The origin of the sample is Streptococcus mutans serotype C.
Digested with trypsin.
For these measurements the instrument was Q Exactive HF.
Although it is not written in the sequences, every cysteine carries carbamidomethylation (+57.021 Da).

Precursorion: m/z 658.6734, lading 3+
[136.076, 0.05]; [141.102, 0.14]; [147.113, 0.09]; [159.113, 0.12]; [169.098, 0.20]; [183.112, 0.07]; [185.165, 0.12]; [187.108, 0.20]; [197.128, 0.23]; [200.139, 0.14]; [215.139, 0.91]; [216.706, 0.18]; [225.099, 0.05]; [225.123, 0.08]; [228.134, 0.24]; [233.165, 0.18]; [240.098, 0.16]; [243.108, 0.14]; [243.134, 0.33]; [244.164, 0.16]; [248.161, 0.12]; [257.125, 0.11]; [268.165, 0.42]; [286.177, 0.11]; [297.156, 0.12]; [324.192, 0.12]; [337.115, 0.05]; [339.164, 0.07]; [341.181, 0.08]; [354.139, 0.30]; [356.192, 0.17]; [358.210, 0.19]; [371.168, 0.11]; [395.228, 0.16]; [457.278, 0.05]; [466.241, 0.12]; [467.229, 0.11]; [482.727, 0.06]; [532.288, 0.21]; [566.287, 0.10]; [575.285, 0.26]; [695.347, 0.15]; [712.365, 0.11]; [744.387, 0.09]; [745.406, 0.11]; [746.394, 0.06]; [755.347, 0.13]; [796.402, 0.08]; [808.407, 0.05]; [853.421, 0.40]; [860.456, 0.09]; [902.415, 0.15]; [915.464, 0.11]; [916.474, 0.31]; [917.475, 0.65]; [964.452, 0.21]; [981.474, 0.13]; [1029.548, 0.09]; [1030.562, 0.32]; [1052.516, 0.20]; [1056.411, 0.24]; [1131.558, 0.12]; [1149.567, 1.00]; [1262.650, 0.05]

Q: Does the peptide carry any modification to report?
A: No, there is none to report.

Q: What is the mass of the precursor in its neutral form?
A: Take the m/z, subtract 1.00728, multiply what remains by 3, and you get 1972.998 Da.

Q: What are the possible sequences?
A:
  EIVQQNLPAQGTYHFTK | 0.99

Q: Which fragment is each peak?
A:
y1: 147.11
y2: 248.16
y3: 395.23
y4: 532.29
y5: 695.35
y6: 796.40
y7: 853.42
y8: 981.47
y9: 1052.52
y10: 1149.57
y10++: 575.29
y11: 1262.65
b2: 243.13
b6: 712.37
y8-NH3: 964.45
y8-NH3++: 482.73
y10-H2O: 1131.56
y10-H2O++: 566.29
b2-H2O: 225.12
b3-H2O: 324.19
a2: 215.14
internal-PA-CO: 141.10
internal-PA: 169.10
internal-VQ-CO: 200.14
internal-VQ: 228.13
internal-QN: 243.11
internal-QQ: 257.13
internal-PAQ: 297.16
internal-VQQ: 356.19
internal-QQN: 371.17
imm Y: 136.08

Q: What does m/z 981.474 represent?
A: Ion y8 is the peak at m/z 981.474: the last 8 residues (QGTYHFTK), charge 1+.